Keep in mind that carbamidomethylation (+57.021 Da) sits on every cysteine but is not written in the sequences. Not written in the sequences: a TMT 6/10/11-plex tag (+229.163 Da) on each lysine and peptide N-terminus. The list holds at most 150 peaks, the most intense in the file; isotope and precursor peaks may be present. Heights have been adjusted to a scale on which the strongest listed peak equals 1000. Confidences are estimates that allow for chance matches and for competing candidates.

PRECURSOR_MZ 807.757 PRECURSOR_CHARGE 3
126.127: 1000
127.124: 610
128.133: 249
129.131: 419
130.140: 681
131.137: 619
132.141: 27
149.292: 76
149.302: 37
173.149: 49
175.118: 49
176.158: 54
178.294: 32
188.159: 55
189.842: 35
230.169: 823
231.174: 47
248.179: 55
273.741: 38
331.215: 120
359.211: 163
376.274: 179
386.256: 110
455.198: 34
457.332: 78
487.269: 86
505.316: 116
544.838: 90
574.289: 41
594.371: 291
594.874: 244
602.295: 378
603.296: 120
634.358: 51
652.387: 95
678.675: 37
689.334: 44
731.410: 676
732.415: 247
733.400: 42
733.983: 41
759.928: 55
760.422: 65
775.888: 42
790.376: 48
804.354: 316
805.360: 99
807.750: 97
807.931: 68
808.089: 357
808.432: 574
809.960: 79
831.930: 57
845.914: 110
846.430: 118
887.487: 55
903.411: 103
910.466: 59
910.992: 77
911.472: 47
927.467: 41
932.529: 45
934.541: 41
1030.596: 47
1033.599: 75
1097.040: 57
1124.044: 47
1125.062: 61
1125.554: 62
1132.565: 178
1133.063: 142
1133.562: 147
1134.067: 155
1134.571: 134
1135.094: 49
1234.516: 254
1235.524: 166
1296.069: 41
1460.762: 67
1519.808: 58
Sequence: EQDSDVSEDVKPEEK, secure
PTMs: only the fixed ones
Calculated mass: 2420.2527 Da
Bond coverage: 12 of 14
Taxon: Mus musculus
Measured neutral mass: 2420.249 Da
Labelled peaks:
tag reporter	126.13
tag reporter	127.12
tag reporter	128.13
tag reporter	129.13
tag reporter	130.14
tag reporter	131.14
tag reporter isotope	132.14
cleaved tag	230.17
cleaved tag isotope	231.17
a1	331.22
b1	359.21
y1	376.27
VK internal	457.33
b2	487.27
y2	505.32
y5^2	544.84
y6^2	594.37
y6^2 isotope	594.87
b3	602.30
b3 isotope	603.30
y3	634.36
b4	689.33
y4	731.41
y4 isotope	732.42
y9^2	759.93
b5	804.35
b5 isotope	805.36
precursor^3	807.75
b9	1234.52
b9 isotope	1235.52

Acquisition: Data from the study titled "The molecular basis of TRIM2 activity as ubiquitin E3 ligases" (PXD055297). Organisms in this study: Homo sapiens and Mus musculus. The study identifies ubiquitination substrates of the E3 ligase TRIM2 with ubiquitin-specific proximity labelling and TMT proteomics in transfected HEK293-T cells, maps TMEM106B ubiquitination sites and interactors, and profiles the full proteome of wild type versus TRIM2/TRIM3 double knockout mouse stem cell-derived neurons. The sample: method: TMT isobaric labelling, high pH reversed-phase fractionation, nanoLC-MS/MS DDA; fraction: fraction 3. The proteins underwent trypsin digestion. Acquired with HCD fragmentation.